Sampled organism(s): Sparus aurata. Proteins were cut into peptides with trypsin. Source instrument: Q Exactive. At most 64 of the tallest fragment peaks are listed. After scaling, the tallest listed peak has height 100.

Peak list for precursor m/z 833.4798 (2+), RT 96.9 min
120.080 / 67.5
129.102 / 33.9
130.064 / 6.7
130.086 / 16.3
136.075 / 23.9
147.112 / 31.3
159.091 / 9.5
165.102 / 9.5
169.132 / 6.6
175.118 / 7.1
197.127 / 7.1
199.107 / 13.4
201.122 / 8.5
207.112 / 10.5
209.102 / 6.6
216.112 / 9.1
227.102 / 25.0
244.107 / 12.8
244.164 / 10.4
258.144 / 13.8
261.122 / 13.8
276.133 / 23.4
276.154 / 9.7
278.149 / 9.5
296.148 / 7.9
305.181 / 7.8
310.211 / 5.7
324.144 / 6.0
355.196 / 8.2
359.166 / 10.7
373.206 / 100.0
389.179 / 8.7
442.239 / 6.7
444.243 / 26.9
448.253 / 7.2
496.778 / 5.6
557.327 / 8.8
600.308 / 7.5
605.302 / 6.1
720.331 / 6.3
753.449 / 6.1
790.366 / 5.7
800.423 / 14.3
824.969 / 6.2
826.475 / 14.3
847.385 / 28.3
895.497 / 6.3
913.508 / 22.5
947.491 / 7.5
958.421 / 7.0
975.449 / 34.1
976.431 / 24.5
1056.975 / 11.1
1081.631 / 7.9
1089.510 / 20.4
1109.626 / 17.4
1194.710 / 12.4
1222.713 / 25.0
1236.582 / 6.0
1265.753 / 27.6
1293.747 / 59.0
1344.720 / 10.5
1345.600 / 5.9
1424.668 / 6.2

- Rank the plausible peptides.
  RSDIQLLSPVLAPEK
Probability: 0.99
Alternatives: nothing close

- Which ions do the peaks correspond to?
  y1+ 147.112, y2+ 276.154, y3+ 373.206, y4+ 444.243, y5+ 557.327, y7+ 753.449, y11+ 1194.710, b3+ 359.166, b5+ 600.308, b7+ 826.475, b8+ 913.508, b10+ 1109.626, b11+ 1222.713, b12+ 1293.747, y1-H2O+ 129.102, y1-NH3+ 130.086, y2-H2O+ 258.144, y3-H2O+ 355.196, b8-H2O+ 895.497, b8-H2O++ 448.253, b9-H2O++ 496.778, a10+ 1081.631, a12+ 1265.753, precursor-NH3++ 824.969, int(PV-CO) 169.132, int(PV) 197.127, int(PE-CO) 199.107, int(LS) 201.122, int(PE) 227.102, int(PVL) 310.211

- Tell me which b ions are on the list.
  b3, b5, b7, b8, b10, b11 and b12.

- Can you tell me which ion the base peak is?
  m/z 373.206, ion y3+, the last 3 residues (PEK), charge 1+.